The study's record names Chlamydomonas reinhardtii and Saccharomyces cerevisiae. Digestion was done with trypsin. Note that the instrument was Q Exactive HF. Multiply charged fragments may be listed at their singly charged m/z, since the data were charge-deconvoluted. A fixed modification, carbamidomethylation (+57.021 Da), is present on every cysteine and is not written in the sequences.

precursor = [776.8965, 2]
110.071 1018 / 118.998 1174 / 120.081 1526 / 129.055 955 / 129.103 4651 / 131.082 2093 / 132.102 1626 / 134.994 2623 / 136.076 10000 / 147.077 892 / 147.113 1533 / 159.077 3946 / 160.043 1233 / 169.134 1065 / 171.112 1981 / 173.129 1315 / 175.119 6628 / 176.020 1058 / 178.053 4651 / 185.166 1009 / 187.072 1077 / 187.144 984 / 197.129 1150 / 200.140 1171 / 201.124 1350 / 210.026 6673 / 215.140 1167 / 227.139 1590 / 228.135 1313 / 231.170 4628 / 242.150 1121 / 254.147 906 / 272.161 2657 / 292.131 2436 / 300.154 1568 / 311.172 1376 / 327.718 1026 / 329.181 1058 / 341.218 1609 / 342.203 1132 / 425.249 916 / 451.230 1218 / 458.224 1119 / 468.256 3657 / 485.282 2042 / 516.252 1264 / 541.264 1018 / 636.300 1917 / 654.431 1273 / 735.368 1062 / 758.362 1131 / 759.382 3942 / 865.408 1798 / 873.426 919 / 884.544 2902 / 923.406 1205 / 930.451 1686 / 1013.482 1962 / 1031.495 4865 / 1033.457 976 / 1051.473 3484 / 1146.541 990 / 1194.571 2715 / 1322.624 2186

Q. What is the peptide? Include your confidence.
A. SALGETQKDTYQVL
How sure: confident

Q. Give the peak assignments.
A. 136.076 = Imm-Y | 1031.495 = b10 | 231.170 = y2 | 159.077 = b2 | 1194.571 = b11 | 272.161 = b3 | 1322.624 = b12 | 131.082 = a2 | 1013.482 = b10-H2O | 930.451 = b9 | 132.102 = y1 | 341.218 = y3-H2O | 300.154 = internal LGE | 311.172 = b4-H2O | 516.252 = b10²⁺ | 342.203 = y3-NH3 | 242.150 = internal ALG | 458.224 = b5 | 329.181 = b4 | 541.264 = b6-H2O | 254.147 = b3-H2O

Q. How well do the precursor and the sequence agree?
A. We calculate m/z 776.8963, so the error is +0.3 ppm.

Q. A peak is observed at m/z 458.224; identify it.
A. Identity of m/z 458.224: b5 - the first 5 residues (SALGE), charge 1+.